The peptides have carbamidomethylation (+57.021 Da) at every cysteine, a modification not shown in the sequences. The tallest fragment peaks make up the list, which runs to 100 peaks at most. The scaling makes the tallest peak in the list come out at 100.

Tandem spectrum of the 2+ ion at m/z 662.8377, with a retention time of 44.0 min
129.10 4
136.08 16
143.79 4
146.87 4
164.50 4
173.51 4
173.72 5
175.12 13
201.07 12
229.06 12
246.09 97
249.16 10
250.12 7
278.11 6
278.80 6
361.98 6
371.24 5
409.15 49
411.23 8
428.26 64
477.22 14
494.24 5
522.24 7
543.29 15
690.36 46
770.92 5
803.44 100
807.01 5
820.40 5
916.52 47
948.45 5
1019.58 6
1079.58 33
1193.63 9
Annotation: 175.12 y1, 371.24 y3, 428.26 y4, 543.29 y5, 690.36 y6, 803.44 y7, 916.52 y8, 1079.58 y9, 1193.63 y10, 246.09 b2, 409.15 b3, 522.24 b4, 411.23 y4-NH3, 229.06 b2-NH3, 494.24 a4, 250.12 int. NY-CO, 278.11 int. NY, 136.08 immonium Y
Possible peptides: {"MNYILFDGPVR": "secure"}
Modified residues: none; Calculated mass: 1323.6645 Da; Precursor error: -2.8 ppm; Cleavages seen: 9 of 10; From protein: Nucleoside-diphosphate-sugar pyrophosphorylase/translation initiation factor 2B gamma/epsilon subunits-like protein (Fjoh_0108, A5FNS9); Residues: 1-11; Neutral mass: 1323.661 Da; Residues whose order the peaks leave open: P9-V10

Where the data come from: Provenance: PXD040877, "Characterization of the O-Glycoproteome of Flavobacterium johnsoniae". Organism of origin: Flavobacterium johnsoniae UW101. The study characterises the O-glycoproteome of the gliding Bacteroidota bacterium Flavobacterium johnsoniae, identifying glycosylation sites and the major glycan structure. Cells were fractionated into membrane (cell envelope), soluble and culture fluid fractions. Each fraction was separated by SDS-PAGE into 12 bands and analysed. Conditions of this sample: strain: UW101; extract: SDS-PAGE gel bands, trypsin digest. Proteolysis: trypsin. The mass spectrometer used for acquisition was Orbitrap Fusion Lumos.